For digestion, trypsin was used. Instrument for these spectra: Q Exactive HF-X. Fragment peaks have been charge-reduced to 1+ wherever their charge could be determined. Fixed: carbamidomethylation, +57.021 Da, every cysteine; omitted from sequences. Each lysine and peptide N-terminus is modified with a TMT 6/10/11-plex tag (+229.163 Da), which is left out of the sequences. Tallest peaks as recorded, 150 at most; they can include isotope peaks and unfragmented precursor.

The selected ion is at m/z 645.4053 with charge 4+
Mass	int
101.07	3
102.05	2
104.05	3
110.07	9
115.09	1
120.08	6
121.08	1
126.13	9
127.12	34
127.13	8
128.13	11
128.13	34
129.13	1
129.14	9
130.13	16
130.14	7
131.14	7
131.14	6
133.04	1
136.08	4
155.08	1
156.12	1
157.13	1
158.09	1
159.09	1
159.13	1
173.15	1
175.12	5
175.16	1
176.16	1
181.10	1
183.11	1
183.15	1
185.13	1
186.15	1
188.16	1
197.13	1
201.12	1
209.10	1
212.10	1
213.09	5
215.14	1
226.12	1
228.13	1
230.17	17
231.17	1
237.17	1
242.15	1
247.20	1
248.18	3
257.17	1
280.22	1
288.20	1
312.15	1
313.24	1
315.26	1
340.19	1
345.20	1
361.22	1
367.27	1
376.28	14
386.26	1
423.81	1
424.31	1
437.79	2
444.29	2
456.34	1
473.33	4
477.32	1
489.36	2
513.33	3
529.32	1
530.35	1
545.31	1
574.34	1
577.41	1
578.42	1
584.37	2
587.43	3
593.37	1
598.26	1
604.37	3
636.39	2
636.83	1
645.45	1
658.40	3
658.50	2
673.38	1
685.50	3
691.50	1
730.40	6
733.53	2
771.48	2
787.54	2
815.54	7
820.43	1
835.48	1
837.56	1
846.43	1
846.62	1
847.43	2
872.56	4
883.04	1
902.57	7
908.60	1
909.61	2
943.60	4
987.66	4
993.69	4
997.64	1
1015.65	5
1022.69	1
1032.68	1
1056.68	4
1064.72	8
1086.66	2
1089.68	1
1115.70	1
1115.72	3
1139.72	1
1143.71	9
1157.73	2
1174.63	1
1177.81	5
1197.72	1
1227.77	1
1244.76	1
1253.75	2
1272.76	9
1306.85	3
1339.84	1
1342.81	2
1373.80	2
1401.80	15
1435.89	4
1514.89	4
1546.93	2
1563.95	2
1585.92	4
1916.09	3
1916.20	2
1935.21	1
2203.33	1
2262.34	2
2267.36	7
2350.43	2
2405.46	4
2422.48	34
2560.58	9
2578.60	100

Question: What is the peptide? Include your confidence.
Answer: KVESLQEEIAFLKK (confident)

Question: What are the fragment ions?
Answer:
101.07,immonium Q
102.05,immonium E
120.08,immonium F
121.08,immonium F isotope
126.13,reporter
127.12,reporter
127.13,reporter
128.13,reporter
128.13,reporter
129.13,reporter
129.14,reporter
130.13,reporter
130.14,reporter
131.14,reporter
131.14,reporter
230.17,tag ion
231.17,tag ion isotope
367.27,y2^2+
376.28,y1
423.81,y3^2+
587.43,b1
658.50,a2
733.53,y2
787.54,a3
815.54,b3
846.62,y3
902.57,b4
987.66,a5
993.69,y4
997.64,b5-H2O
1015.65,b5
1064.72,y5
1115.72,a6
1143.71,b6
1177.81,y6
1244.76,a7
1272.76,b7
1306.85,y7
1373.80,a8
1401.80,b8
1435.89,y8
1514.89,b9
1546.93,y9-NH3
1563.95,y9
1585.92,b10
2203.33,b13
2578.60,parent

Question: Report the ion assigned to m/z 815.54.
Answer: At m/z 815.54: b3, corresponding to the first 3 residues (KVE), charge 1+.

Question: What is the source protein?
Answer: Vimentin (VIM, P08670), residues 223 to 236.